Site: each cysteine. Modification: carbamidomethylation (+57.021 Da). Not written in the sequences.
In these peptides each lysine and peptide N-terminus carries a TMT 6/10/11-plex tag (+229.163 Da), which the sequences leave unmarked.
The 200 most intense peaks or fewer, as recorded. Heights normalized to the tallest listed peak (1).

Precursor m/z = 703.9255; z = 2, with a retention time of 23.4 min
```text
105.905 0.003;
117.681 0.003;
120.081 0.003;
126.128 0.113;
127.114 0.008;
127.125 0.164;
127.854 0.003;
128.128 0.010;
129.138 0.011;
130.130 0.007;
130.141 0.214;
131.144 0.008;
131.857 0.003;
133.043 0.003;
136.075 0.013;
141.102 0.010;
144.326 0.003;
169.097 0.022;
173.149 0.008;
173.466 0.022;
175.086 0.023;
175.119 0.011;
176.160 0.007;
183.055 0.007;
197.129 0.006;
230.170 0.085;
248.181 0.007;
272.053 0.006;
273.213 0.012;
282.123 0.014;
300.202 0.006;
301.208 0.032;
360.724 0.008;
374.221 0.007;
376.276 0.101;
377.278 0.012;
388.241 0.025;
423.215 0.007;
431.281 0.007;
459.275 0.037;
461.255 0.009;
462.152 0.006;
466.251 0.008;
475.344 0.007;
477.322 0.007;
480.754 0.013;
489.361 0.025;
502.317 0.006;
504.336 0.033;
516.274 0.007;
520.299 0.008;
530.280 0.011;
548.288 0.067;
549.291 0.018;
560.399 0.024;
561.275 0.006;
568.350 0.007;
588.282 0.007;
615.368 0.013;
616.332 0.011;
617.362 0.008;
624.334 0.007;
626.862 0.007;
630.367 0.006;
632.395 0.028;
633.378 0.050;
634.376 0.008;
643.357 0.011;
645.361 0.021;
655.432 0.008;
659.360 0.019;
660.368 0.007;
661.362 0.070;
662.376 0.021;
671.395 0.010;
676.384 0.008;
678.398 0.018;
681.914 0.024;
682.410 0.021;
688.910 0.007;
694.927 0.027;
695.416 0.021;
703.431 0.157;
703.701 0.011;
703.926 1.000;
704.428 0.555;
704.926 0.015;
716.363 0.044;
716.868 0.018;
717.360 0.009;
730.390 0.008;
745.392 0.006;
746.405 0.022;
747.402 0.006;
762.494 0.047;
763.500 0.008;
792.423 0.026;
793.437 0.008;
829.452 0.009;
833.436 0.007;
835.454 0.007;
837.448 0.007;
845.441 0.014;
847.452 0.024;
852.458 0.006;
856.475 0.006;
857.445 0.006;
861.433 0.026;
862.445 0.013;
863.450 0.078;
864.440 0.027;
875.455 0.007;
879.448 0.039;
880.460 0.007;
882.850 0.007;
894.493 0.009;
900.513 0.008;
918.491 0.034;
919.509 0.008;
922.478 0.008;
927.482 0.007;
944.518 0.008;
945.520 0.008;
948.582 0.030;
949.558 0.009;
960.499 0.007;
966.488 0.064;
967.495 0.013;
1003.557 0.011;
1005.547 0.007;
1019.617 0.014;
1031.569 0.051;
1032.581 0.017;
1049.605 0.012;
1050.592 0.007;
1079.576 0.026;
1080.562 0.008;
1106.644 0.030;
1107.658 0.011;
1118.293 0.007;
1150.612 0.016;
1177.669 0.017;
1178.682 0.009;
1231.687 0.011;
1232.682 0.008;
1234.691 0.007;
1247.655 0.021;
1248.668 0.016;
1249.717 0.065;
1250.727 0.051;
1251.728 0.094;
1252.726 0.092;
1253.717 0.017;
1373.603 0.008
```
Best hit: ASAWTTAIK - 99%
Modifications: only the fixed ones; Formula: C59[13C]8H109N13[15N]2O17; Calculated monoisotopic mass: 1405.8335 Da; From protein: Uncharacterized protein (CHLRE_09g396438v5, A0A2K3DEL6); Species: Chlamydomonas reinhardtii; Neutral mass: 1405.836 Da; Residues the ladder does not order: none
Annotated peaks: 703.926 [precursor++], 704.428 [precursor++ isotope], 130.141 [reporter], 127.125 [reporter], 126.128 [reporter], 376.276 [y(1)], 230.170 [intact tag], 1031.569 [b(8)], 762.494 [y(5)], 459.275 [b(3)], 918.491 [b(7)], 301.208 [b(1)], 948.582 [y(6)], 1106.644 [y(8)], 694.927 [precursor-H2O++], 489.361 [y(2)], 388.241 [b(2)], 560.399 [y(3)], 847.452 [b(6)], 746.405 [b(5)], 645.361 [b(4)], 695.416 [precursor-NH3++], 1032.581 [b(8) isotope], 704.926 [precursor++ 2nd isotope], 1019.617 [y(7)], 273.213 [a(1)], 377.278 [y(1) isotope], 129.138 [reporter], 128.128 [reporter], 829.452 [b(6)-H2O], 763.500 [y(5) isotope], 131.144 [reporter], 617.362 [a(4)], 431.281 [a(3)], 130.130 [reporter], 747.402 [b(5) isotope]

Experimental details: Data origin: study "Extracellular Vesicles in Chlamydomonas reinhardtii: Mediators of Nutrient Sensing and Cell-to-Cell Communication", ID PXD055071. This sample is of Chlamydomonas reinhardtii origin. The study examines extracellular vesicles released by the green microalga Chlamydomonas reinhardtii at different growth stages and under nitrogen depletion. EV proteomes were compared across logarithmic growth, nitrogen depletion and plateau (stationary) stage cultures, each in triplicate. Cells grown in TAP or nitrogen-free TAP under continuous light at 25 °C; extracellular vesicles isolated from culture medium and proteins analysed by LC-MS/MS on an Orbitrap Fusion. The sample: material: extracellular vesicles from culture medium. Protease used: trypsin. The mass spectrometer used was Orbitrap Fusion, with HCD as the fragmentation method.